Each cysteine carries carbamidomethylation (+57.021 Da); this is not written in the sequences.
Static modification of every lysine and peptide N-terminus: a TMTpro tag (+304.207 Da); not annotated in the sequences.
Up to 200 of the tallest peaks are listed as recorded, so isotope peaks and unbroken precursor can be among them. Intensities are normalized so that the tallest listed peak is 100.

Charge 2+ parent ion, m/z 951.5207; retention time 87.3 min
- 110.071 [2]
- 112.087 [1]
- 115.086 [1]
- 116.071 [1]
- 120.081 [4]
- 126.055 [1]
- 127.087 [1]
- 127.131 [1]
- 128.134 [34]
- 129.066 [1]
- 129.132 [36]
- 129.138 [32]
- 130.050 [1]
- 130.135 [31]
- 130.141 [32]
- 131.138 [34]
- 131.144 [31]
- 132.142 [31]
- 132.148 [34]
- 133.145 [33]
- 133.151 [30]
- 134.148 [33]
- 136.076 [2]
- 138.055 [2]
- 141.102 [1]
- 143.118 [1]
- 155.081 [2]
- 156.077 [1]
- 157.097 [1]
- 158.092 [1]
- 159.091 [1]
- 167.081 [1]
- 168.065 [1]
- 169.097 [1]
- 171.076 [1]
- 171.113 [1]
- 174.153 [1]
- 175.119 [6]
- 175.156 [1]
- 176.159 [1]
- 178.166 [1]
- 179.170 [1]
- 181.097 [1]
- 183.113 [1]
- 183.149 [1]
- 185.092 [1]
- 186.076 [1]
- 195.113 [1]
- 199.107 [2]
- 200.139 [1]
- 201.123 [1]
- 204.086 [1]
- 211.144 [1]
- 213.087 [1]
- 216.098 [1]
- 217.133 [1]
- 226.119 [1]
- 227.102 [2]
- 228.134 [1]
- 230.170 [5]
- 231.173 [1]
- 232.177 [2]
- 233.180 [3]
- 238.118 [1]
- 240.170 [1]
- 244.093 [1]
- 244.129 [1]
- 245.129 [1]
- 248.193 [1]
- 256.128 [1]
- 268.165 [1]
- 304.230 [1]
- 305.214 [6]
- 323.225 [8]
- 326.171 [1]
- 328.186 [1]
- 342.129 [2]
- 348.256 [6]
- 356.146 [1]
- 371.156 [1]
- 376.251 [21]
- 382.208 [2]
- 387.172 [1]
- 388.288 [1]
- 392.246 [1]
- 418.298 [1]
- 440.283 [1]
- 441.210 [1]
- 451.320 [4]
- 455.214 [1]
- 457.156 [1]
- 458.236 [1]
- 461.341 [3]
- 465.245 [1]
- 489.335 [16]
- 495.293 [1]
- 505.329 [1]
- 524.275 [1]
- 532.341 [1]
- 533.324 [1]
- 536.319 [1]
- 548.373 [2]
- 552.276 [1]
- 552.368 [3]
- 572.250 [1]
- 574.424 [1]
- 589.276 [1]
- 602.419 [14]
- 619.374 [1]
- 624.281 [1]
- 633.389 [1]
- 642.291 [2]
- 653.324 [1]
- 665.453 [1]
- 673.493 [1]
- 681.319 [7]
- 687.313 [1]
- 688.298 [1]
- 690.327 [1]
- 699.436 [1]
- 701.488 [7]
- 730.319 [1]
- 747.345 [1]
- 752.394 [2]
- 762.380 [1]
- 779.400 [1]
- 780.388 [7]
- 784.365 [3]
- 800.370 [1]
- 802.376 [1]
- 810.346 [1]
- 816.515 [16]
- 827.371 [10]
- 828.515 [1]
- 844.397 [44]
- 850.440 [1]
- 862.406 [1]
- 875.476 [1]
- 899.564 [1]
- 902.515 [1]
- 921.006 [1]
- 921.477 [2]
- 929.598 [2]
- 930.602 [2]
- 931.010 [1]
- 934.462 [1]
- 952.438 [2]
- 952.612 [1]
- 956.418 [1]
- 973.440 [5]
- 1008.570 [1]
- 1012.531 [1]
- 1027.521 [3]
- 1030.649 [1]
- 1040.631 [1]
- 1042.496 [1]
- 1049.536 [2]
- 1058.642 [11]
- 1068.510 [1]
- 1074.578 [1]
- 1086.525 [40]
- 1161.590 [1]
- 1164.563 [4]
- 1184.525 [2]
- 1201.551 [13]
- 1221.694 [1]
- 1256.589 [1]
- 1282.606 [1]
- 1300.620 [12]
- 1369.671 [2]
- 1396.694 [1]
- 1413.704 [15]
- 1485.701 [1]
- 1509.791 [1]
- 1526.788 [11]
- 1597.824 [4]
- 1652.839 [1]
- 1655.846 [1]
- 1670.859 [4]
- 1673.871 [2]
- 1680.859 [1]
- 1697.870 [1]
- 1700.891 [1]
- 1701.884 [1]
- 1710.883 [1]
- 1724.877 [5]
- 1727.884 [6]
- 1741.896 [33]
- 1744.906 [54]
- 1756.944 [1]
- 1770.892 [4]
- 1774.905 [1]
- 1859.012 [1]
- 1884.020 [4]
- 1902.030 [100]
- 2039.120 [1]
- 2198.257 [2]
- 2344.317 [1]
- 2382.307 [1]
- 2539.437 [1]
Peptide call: AILVDLEPGTMDS[Dehydrated]VR
Certainty: tentative, 45%
Other candidates: AILVDLEPGTMD[Dehydrated]SVR (speculative, 35%); AILVDLEPGT[Dehydrated]MDSVR (speculative, 5%)
Positional isomers that this scan does not fully resolve.
Neutral mass: 1901.027 Da
Marked peaks (top candidate):
112.087,imm. R-17
127.087,int PG-28
127.131,tag reporter
128.134,tag reporter
129.132,tag reporter
129.138,tag reporter
130.135,tag reporter
130.141,tag reporter
131.138,tag reporter
131.144,tag reporter
132.142,tag reporter
132.148,tag reporter
133.145,tag reporter
133.151,tag reporter
134.148,tag reporter
141.102,int S[Dehydrated]V-28
155.081,int PG
158.092,y1-17
169.097,int S[Dehydrated]V
175.119,y1
199.107,int EP-28
227.102,int EP
238.118,int PGT-18
256.128,int PGT
305.214,tag ion
328.186,int LVD
348.256,a1
376.251,b1
387.172,int PGTM
441.210,y4-17
455.214,int DLEP
458.236,y4
461.341,a2
489.335,b2
572.250,y5-17
574.424,a3
589.276,y5
602.419,b3
673.493,a4
690.327,y6
701.488,b4
730.319,y7-17
747.345,y7
816.515,b5
827.371,y8-17
844.397,y8
929.598,b6
930.602,b6 isotope
956.418,y9-17
973.440,y9
1030.649,a7
1040.631,b7-18
1058.642,b7
1068.510,y10-18
1086.525,y10
1184.525,y11-17
1201.551,y11
1282.606,y12-18
1300.620,y12
1413.704,y13
1526.788,y14
1902.030,p

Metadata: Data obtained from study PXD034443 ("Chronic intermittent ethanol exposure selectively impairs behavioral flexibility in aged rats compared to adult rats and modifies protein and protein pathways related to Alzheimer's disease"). Sample organism: Rattus norvegicus. The sample: material: hippocampus; time: aged (70 weeks old at start); tmt mix: ethanol gavage and water gavage rats; fraction: 24. Digestion enzyme: trypsin. Source instrument: Q Exactive HF.